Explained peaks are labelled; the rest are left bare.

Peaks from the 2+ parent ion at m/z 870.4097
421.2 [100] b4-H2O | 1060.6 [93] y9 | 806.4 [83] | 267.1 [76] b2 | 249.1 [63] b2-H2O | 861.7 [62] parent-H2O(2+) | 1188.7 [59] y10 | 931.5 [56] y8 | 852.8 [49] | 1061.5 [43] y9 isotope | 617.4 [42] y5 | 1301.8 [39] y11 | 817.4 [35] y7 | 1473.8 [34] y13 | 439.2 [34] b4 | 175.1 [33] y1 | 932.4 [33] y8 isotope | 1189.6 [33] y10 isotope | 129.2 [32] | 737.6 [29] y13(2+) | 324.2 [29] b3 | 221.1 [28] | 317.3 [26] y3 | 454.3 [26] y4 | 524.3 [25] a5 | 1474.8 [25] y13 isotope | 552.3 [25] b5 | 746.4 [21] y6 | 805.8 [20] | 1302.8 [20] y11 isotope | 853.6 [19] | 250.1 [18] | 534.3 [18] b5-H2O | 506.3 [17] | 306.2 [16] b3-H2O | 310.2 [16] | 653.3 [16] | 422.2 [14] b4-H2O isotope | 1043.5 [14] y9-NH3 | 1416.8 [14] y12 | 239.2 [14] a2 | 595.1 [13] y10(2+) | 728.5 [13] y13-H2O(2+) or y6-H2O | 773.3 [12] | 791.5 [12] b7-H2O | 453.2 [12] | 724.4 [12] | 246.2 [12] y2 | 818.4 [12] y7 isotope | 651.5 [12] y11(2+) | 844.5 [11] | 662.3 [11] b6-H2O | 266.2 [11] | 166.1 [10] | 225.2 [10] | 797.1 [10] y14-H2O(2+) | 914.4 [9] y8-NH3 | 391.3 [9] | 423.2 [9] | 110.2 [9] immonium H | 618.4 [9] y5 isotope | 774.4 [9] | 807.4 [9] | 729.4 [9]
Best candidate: EHGDLKENAEYHAAR
Certainty: confident, 99%
Modified residues: none; Chemical formula: C73H110N24O26; Monoisotopic mass: 1738.8023 Da; Precursor error: +1.5 ppm; Intensity explained: 75%; Cleavages seen: 13 of 14; Protein's organism: Escherichia coli; Neutral mass: 1738.805 Da; Order taken from the database: E1-H2

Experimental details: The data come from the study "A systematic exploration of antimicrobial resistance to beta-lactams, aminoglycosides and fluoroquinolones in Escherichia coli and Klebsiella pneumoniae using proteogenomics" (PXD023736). Taxon: Escherichia coli. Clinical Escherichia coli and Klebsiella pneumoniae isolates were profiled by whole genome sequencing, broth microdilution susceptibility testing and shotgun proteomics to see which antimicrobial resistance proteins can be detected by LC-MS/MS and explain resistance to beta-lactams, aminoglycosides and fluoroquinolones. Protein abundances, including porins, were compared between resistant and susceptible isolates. Overnight Mueller-Hinton II broth cultures pelleted; lysis in deoxycholate buffer with heat and sonication, reduction, alkylation, acetone precipitation, trypsin digestion; nano-LC C18 90-min gradient, Orbitrap Fusion Lumos DDA, HCD with ion trap MS/MS. Experimental condition: material: cell pellet; medium: Mueller-Hinton II broth; time: overnight culture. For digestion, trypsin was used. Instrument and fragmentation method: Orbitrap Fusion Lumos, HCD. Fragment tolerance: 0.5 m/z.